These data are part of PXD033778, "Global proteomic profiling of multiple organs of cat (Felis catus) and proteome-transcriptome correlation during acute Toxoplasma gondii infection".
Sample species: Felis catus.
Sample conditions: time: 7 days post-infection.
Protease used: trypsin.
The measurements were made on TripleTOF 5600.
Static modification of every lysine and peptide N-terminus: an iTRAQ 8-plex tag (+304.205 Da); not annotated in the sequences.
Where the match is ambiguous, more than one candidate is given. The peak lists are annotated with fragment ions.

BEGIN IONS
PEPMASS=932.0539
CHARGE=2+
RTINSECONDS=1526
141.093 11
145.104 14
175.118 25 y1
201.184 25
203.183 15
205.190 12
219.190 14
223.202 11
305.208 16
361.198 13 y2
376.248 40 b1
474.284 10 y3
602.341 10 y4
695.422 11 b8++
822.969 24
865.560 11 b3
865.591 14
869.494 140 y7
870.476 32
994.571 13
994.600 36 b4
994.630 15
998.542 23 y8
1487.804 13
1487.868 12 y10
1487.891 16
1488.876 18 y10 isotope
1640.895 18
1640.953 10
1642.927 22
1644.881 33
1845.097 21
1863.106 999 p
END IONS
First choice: AGKEPGLQIWR
P(correct): 99%
Molecular formula: C71[13C]14H139N23[15N]2O21; Theoretical neutral mass: 1862.0988 Da; Bond coverage: 7 of 10; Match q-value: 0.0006